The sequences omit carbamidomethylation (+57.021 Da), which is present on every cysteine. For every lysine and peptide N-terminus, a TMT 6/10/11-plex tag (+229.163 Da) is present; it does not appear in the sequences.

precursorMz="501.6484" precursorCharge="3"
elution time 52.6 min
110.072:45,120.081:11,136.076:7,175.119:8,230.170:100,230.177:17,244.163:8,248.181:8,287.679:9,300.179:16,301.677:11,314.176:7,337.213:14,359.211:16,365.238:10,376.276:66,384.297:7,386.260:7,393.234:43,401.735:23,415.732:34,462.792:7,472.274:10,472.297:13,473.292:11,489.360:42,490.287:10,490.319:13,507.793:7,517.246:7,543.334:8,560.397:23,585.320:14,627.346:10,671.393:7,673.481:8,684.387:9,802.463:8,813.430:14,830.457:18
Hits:
1. RESVELALK 99%
PTMs: only the fixed ones
Precursor error: -0.0 ppm
Backbone bonds with an ion: 5 of 8
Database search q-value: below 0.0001
Source protein: 17S U2 SnRNP complex component HTATSF1 (HTATSF1, O43719)
Residues: 191-199
Protein's organism: Homo sapiens
Precursor neutral mass: 1501.923 Da
Order not fixed by the main ion series: R1-S3, V4-E5
Ions assigned: 230.170 tag ion, 301.677 b3^2+, 376.276 y1, 415.732 b5^2+, 472.274 b6^2+, 489.360 y2, 507.793 b7^2+, 560.397 y3, 585.320 b3-17, 673.481 y4, 684.387 b4-17, 802.463 a5, 813.430 b5-17, 830.457 b5

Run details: Sample: Homo sapiens. Sample conditions: run type: fraction series; material: cells; fraction: 4. The proteins underwent trypsin digestion. The fragmentation method was HCD, and the measurements were made on Q Exactive HF.